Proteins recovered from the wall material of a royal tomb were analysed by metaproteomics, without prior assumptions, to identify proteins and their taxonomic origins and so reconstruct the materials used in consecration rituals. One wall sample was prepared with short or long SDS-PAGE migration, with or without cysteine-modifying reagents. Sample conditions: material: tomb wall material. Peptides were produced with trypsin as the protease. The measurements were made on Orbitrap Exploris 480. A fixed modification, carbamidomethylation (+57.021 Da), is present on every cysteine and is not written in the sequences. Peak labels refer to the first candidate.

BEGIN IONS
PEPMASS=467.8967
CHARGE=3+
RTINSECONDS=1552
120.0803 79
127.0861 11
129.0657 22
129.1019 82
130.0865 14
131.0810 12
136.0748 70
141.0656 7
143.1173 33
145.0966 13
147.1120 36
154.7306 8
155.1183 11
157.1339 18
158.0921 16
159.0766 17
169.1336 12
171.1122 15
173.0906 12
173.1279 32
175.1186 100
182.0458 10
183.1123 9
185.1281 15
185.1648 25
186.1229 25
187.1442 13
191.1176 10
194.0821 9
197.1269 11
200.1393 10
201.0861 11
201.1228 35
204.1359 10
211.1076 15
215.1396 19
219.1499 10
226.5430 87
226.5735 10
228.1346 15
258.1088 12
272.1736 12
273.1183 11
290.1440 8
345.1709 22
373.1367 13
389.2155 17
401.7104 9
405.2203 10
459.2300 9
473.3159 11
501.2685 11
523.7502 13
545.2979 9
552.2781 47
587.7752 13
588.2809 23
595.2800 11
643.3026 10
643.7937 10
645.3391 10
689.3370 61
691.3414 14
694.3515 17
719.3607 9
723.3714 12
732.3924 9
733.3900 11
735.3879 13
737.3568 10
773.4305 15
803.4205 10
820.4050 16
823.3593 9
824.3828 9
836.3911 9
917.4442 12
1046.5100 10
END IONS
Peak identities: 175.1186 y1 | 290.1440 y2 | 389.2155 y3 | 552.2781 y4 | 689.3370 y5 | 345.1709 y5++ | 401.7104 y6++ | 917.4442 y7 | 459.2300 y7++ | 1046.5100 y8 | 523.7502 y8++ | 587.7752 y10++ | 228.1346 b2 | 158.0921 y1-NH3 | 273.1183 y2-NH3 | 643.3026 y11-NH3++ | 211.1076 b2-NH3 | 200.1393 a2 | 258.1088 internal-GAE | 373.1367 internal-GAED | 136.0748 imm. Y
Top candidate: VQGAEDIHYVDR
Conf.: 0.99
Formula: C60H92N18O21; Cleavages seen: 9 of 11; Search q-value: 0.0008; Neutral mass: 1400.668 Da